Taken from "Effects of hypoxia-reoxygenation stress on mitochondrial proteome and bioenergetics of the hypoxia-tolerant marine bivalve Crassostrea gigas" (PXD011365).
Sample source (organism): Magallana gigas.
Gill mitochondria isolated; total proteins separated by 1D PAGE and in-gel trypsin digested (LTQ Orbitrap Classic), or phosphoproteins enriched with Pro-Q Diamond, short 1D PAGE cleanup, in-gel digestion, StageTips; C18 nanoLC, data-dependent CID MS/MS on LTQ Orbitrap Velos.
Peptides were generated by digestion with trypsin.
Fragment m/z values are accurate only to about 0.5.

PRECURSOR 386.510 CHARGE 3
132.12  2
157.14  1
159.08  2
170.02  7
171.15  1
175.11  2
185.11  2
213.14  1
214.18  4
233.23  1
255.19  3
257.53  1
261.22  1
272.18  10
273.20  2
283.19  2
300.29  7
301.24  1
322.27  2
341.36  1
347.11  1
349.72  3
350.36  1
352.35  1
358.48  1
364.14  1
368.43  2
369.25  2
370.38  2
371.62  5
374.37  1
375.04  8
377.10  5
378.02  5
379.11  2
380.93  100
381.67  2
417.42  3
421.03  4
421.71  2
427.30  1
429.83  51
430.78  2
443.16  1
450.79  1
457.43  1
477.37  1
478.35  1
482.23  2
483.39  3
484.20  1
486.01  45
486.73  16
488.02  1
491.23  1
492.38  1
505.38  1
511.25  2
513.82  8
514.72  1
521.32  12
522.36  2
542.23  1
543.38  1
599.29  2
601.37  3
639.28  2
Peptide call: WIC[+57.0215]VGDHDR (confidence 99%)
Formula: C49H72N16O15S
Explained intensity: 55%
Backbone bonds with an ion: 5 of 8
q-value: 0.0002
Neutral mass: 1156.508 Da
Order not shown by the fragments: V4-D6, H7-D8
Interpreted peaks:
y1	175.11
y3^2	214.18
y6^2	349.72
parent-H2O^3	380.93
y7^2	429.83
y8^2	486.01